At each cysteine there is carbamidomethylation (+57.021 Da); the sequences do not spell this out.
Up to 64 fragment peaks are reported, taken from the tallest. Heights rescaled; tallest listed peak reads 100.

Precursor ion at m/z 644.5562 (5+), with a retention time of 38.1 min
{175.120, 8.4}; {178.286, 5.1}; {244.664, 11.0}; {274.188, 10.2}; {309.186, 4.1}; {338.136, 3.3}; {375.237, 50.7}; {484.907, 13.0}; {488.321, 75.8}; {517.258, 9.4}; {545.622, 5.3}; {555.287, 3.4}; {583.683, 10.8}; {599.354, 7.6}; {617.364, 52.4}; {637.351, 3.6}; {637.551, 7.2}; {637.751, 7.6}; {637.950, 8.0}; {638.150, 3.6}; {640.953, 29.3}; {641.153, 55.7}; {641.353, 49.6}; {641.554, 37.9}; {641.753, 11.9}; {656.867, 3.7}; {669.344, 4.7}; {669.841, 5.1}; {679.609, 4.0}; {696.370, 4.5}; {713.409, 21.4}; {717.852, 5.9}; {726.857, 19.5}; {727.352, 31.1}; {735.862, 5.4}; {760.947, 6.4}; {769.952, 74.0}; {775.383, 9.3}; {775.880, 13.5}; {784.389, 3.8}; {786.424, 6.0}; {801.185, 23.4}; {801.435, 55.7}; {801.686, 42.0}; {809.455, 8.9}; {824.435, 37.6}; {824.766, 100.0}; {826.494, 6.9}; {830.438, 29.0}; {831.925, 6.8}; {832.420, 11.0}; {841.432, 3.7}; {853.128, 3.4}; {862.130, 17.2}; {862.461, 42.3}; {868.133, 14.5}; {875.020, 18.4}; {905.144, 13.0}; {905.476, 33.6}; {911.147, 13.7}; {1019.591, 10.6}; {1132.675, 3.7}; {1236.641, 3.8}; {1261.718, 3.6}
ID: QPEVKE[+14.0157]EKPEFDPILLRPVDDLELTVR
P(correct): 0.10
Lower-ranked matches: QPEVKEE[+14.0157]KPEFDPILLRPVDDLELTVR - 0.10; QPEVKEEKPE[+14.0157]FDPILLRPVDDLELTVR - 0.10
The peaks do not settle the modification site.
Precursor neutral mass: 3217.745 Da
Matched peaks (best match): y1 at 175.12; y2 at 274.19; y3 at 375.24; y4 at 488.32; y4++ at 244.66; y5 at 617.36; y5++ at 309.19; y11++ at 656.87; y12++ at 713.41; y13++ at 769.95; y14++ at 826.49; y15++ at 875.02; y15+++ at 583.68; b12++ at 735.86; b13++ at 784.39; b21+++ at 830.44; b22+++ at 868.13; b23+++ at 911.15; y5-H2O at 599.35; y13-H2O++ at 760.95; b3-NH3 at 338.14; b11-H2O++ at 669.34; b11-NH3++ at 669.84; b12-H2O++ at 726.86; b12-NH3++ at 727.35; b13-H2O++ at 775.38; b13-NH3++ at 775.88; b14-H2O++ at 831.93; b14-NH3++ at 832.42; b21-NH3++ at 1236.64; precursor-H2O^5 at 640.95; precursor-NH3^5 at 641.15; precursor-NH3^5 M+1 at 641.35; precursor-NH3^5 M+2 at 641.55; precursor-NH3^5 M+3 at 641.75

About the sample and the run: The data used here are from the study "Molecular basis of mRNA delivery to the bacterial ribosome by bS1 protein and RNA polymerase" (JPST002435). Organism(s): Escherichia coli. Sample conditions: fraction: peptide SEC fraction 6. Peptides were produced with trypsin as the protease. The fragmentation method was HCD, and the measurements were made on Orbitrap Fusion Lumos.